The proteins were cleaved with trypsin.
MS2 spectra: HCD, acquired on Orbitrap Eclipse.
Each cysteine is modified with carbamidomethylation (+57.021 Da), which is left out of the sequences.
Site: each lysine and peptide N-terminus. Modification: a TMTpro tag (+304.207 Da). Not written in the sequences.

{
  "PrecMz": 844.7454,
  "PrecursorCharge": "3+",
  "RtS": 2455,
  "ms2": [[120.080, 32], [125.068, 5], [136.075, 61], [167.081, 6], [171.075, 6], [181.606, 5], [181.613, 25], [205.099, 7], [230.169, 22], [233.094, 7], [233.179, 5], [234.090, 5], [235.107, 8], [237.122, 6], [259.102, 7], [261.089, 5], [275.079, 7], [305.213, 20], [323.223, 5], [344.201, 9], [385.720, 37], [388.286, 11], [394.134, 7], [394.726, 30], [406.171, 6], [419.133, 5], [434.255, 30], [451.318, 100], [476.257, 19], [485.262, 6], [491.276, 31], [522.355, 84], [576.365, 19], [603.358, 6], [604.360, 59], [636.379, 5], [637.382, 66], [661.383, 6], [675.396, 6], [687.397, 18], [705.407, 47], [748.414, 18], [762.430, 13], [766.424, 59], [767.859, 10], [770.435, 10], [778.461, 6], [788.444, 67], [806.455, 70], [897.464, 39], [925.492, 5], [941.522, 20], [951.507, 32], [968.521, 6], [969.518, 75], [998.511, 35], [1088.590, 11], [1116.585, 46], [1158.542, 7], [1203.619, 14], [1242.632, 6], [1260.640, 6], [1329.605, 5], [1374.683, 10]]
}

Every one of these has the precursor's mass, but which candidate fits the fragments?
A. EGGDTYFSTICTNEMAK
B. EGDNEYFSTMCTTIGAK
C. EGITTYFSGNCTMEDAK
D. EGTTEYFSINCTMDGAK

The answer is C, EGITTYFSGNCTMEDAK. Matched b and y ions per candidate: 4 for A, 4 for B, 18 for C and 4 for D.

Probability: 0.99
Marked peaks: y1+ at 451.318; y2+ at 522.355; y3+ at 637.382; y4+ at 766.424; y5+ at 897.464; y6+ at 998.511; y7+ at 1158.542; y9+ at 1329.605; b1+ at 434.255; b2+ at 491.276; b3+ at 604.360; b4+ at 705.407; b5+ at 806.455; b6+ at 969.518; b7+ at 1116.585; b8+ at 1203.619; b9+ at 1260.640; b10+ at 1374.683; y4-H2O+ at 748.414; b4-H2O+ at 687.397; b5-H2O+ at 788.444; b6-H2O+ at 951.507; b9-H2O+ at 1242.632; a3+ at 576.365; a5+ at 778.461; a6+ at 941.522; a7+ at 1088.590; int(TM-CO) at 205.099; int(TM) at 233.094; int(FS) at 235.107; int(SGN) at 259.102; int(ME) at 261.089; int(NC) at 275.079; int(FSGN) at 406.171; int(SGNC) at 419.133; Imm-F at 120.080; Imm-Y at 136.075; whole tag at 305.213